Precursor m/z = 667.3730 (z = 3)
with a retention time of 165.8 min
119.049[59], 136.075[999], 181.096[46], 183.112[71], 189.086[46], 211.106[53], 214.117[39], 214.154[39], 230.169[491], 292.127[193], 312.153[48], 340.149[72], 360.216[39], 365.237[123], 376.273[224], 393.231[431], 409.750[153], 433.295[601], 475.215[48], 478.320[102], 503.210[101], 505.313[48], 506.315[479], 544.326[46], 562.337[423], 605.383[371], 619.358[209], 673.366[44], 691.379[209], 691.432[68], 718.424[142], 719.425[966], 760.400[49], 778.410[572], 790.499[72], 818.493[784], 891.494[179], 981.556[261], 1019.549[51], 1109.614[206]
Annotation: 376.273 (y1 +K(+229.16)), 433.295 (y2 +G), 562.337 (y3 +E), 691.379 (y4 +E), 778.410 (y5 +S), 891.494 (y6 +I), 1019.549 (y7 +Q), 393.231 (b1 +(+229.16)-Y), 506.315 (b2 +I), 605.383 (b3 +V), 719.425 (b4 +N), 818.493 (b5 +V), 981.556 (b6 +Y), 1109.614 (b7 +Q), 544.326 (y3-18), 673.366 (y4-18), 760.400 (y5-18), 365.237 (a1), 478.320 (a2), 691.432 (a4), 790.499 (a5), 214.117 (int(VN)), 292.127 (int(YQ)), 136.075 (Imm-Y), 230.169 (whole tag)
Candidates: {"(+229.16)-YIVNVYQISEEGK(+229.16)": "99%"}
Mods: a TMT 6/10/11-plex tag on the N-terminus and a TMT 6/10/11-plex tag on K13 | Formula: C86[13C]8H148N18[15N]2O27 | Calculated monoisotopic mass: 1999.1032 Da | Precursor error: -3.0 ppm | Matched intensity: 87% | Bonds covered: 12 of 12 | Measured neutral mass: 1999.097 Da | Order taken from the database: none

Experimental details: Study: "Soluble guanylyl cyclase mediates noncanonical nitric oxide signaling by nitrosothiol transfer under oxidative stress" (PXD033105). The study covers Mus musculus and Rattus norvegicus. Enzymatic digestion was performed using trypsin. Measurements were performed with Q Exactive HF as the instrument.